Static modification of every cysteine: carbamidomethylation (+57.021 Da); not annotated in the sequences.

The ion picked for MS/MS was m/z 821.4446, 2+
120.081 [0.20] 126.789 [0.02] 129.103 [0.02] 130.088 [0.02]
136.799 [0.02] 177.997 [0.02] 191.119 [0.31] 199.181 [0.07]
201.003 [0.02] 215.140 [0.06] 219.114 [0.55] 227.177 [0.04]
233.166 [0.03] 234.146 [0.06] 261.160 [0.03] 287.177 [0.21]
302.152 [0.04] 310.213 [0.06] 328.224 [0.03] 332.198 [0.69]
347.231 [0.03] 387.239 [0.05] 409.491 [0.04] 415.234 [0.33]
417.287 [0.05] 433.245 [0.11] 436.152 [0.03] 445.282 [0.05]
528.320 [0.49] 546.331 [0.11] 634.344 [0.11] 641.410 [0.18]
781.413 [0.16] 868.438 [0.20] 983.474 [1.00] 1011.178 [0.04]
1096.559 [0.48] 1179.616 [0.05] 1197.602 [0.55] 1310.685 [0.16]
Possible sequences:
1. AFIITIN[Deamidated]SFGTELSK 70%
2. AFIITLN[Deamidated]SFGTELSK 30%
Mass alone cannot separate the I and L versions.
Identified fragments (top candidate):
120.081	immonium F
129.103	y1-H2O
130.088	y1-NH3
191.119	a2
199.181	internal-II-CO
215.140	internal-IT
219.114	b2
227.177	internal-II
233.166	internal-FI-CO
234.146	y2
261.160	internal-FI
310.213	internal-IIT-H2O
328.224	internal-IIT
332.198	b3
347.231	y3
417.287	a4
445.282	b4
528.320	b5-H2O
546.331	b5
634.344	y6
641.410	b6-H2O
781.413	y7
868.438	y8
983.474	y9
1096.559	y10
1197.602	y11
1310.685	y12

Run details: The biological material was derived from Homo sapiens. For digestion, trypsin was used. The peptide ions were fragmented by HCD.